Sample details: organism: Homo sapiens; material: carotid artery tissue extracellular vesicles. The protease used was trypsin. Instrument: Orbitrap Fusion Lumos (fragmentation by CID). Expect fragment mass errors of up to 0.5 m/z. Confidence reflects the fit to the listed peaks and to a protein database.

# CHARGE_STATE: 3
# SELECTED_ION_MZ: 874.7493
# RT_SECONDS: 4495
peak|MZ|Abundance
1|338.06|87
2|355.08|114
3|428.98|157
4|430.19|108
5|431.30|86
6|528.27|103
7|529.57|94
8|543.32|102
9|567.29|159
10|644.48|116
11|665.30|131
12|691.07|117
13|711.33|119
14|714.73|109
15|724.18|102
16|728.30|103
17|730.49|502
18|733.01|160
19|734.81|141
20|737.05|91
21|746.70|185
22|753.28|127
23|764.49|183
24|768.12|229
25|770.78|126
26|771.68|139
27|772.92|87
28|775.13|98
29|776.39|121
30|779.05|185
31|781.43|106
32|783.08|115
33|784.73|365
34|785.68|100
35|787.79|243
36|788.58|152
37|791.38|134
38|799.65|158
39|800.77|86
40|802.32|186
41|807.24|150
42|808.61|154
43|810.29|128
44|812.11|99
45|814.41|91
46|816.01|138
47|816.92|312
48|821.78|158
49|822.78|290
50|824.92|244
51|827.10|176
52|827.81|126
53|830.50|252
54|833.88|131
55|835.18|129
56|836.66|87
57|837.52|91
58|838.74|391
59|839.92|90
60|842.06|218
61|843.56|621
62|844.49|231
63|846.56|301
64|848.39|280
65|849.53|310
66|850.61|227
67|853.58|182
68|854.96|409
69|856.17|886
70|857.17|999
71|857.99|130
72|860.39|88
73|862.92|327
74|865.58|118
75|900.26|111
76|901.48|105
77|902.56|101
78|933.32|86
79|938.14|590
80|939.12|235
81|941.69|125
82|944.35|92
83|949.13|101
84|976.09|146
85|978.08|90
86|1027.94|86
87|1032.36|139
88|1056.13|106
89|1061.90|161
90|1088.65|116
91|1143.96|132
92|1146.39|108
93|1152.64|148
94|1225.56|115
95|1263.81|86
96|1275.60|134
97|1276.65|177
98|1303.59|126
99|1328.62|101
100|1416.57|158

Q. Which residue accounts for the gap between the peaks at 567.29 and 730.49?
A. The two peaks differ by 163.20; this matches tyrosine (Y), residue mass 163.06.

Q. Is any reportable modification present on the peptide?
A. Nope.

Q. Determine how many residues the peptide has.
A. 23 residues long.

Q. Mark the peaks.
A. [(843.56, "y6"), (938.14, "b18-H2O++"), (730.49, "y5"), (844.49, "y6 isotope"), (567.29, "y4"), (976.09, "y17++"), (1275.60, "b11"), (1088.65, "y9"), (1225.56, "y21++"), (900.26, "b8"), (543.32, "b5"), (724.18, "y13++"), (944.35, "y7"), (338.06, "y2")]

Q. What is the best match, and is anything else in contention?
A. DGEQLENNYLVSATGSTLYTQYR
Confidence: almost certain